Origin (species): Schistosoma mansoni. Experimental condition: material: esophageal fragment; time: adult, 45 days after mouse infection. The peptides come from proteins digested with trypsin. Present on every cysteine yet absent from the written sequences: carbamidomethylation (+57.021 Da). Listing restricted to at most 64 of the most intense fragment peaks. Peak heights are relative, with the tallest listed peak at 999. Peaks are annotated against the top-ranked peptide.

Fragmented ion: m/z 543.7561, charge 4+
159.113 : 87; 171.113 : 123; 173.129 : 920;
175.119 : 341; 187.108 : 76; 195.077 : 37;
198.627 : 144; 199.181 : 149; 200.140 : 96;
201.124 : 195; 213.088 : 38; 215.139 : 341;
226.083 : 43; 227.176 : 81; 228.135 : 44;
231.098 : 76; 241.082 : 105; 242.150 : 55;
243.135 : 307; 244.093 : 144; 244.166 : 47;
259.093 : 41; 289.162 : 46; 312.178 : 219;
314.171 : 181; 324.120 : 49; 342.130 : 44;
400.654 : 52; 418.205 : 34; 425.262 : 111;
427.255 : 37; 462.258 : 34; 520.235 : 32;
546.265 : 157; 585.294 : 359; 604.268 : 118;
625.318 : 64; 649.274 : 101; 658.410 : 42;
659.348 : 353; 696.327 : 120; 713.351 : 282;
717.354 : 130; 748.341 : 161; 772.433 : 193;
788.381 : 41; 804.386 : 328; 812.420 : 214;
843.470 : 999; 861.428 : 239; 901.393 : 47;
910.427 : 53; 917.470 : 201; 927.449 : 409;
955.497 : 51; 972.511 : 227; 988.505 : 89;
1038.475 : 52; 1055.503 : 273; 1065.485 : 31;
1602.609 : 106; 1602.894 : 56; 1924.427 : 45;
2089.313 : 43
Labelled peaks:
  173.129 a2
  175.119 y1
  201.124 b2
  312.178 y2
  425.262 y3
  585.294 y4
  696.327 y5-NH3
  713.351 y5
  812.420 y6
  910.427 y7-NH3
  927.449 y7
  1038.475 y8-NH3
  1055.503 y8
Peptide candidates:
1. SIEETSNENIQDVQCIHR (prob. 99%)
Mods: only the fixed ones | Bonds covered: 9 of 17 | Protein match: Erythrocyte membrane protein, putative (A0A5K4F7L8) | Residues: 1195-1212 | Precursor neutral mass: 2170.995 Da
Looks chimeric with: VALSLDEQGR (2+, m/z 544.29): b2 171.113, y5 604.268, y6 717.354, y7 804.386, y8 917.470, y9 988.505